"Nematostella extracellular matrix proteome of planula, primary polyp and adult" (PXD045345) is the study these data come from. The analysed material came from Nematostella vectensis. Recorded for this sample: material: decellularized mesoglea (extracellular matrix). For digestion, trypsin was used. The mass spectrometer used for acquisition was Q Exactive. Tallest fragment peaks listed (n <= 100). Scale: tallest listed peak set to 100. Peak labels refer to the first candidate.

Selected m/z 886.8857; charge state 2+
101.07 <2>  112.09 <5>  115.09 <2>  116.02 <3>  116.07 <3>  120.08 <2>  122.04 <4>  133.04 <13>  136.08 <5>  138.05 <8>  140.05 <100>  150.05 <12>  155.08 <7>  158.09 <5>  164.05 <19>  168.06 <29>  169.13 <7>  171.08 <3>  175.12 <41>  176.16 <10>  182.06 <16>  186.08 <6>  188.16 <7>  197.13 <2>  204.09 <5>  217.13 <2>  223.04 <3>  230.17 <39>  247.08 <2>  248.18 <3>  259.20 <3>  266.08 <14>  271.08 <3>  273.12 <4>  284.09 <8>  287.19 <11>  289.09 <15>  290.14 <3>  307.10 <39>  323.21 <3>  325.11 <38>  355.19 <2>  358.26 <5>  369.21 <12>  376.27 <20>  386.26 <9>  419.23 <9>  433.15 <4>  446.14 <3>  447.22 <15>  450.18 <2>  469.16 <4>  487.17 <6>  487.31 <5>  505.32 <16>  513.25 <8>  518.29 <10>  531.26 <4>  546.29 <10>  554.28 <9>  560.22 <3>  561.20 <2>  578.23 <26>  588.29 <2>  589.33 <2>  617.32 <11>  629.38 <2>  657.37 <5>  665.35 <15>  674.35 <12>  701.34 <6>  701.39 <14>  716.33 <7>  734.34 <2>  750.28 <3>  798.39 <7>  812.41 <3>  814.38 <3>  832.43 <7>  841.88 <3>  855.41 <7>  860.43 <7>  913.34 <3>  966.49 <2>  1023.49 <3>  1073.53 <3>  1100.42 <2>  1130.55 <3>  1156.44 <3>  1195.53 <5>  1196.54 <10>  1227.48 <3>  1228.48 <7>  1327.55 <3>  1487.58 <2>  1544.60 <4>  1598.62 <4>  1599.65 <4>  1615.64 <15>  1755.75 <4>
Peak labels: {"101.07": "immonium Q", "112.09": "immonium R-NH3", "133.04": "immonium C(cam)", "136.08": "immonium Y", "158.09": "y1-NH3", "175.12": "y1", "230.17": "tag ion", "259.20": "a1", "273.12": "y2-NH3", "287.19": "b1", "290.14": "y2", "419.23": "a2", "433.15": "y3-NH3", "447.22": "b2", "450.18": "y3", "518.29": "a3", "546.29": "b3", "560.22": "y4-H2O", "561.20": "y4-NH3", "578.23": "y4", "589.33": "a4", "617.32": "b4", "674.35": "b5", "750.28": "y6", "832.43": "a6", "860.43": "b6", "913.34": "y7", "1023.49": "b7", "1156.44": "y9", "1195.53": "b9", "1227.48": "y10"}
Possible sequences:
- [TMT6plex]-GC[Carbamidomethyl]VAGWYGDQC[Carbamidomethyl]DR - 0.99
Modified residues: a TMT 6/10/11-plex tag on the N-terminus, carbamidomethylation on C2 and carbamidomethylation on C11
Molecular formula: C71[13C]4H110N21[15N]O24S2
Monoisotopic mass: 1771.7609 Da
Precursor error: -2.3 ppm
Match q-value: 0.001
Protein: Delta-like protein (NEMVEDRAFT_v1g119841, A7SIT2)
Residues whose order the peaks leave open: G8-D9